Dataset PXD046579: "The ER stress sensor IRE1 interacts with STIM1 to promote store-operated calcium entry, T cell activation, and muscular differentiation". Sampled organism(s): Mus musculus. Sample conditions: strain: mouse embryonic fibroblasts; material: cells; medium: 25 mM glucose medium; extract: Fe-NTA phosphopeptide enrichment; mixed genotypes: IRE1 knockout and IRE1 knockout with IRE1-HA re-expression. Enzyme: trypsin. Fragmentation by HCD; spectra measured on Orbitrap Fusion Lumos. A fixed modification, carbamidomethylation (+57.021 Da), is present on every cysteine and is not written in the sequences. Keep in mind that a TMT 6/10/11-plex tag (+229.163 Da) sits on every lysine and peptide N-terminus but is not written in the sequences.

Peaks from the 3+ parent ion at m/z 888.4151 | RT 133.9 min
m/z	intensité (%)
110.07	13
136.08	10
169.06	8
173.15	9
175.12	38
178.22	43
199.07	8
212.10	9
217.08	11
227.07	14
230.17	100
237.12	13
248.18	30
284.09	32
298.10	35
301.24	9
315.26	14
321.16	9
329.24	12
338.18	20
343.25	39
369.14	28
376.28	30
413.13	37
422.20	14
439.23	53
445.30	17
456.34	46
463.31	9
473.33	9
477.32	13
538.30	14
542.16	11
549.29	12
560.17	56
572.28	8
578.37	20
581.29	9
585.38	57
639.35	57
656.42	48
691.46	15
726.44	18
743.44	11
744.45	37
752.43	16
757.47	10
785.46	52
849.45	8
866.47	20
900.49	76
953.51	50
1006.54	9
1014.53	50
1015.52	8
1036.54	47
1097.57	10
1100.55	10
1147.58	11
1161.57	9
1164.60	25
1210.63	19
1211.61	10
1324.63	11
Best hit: LIEAEDNM[Oxidation]NCQM[Oxidation]SNITVTYR (0.99)
Mods: oxidation on M8 and oxidation on M12
Chemical formula: C106[13C]4H180N29[15N]O40S3
Intensity explained: 59%
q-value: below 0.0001
Protein's organism: Mus musculus
Observed mass: 2662.223 Da
Explained peaks:
  175.12 y(1)
  338.18 y(2)
  439.23 y(3)
  538.30 y(4)
  639.35 y(5)
  752.43 y(6)
  866.47 y(7)
  953.51 y(8)
  1100.55 y(9)
  343.25 b(1)
  456.34 b(2)
  585.38 b(3)
  656.42 b(4)
  785.46 b(5)
  900.49 b(6)
  1014.53 b(7)
  1161.57 b(8)
  321.16 y(2)-17
  422.20 y(3)-17
  849.45 y(7)-17
  1036.54 y(9)-64
  1164.60 y(10)-64
  1324.63 y(11)-64
  1097.57 b(8)-64
  1211.61 b(9)-64
  315.26 a(1)
  757.47 a(5)
  136.08 Imm-Y
  230.17 whole tag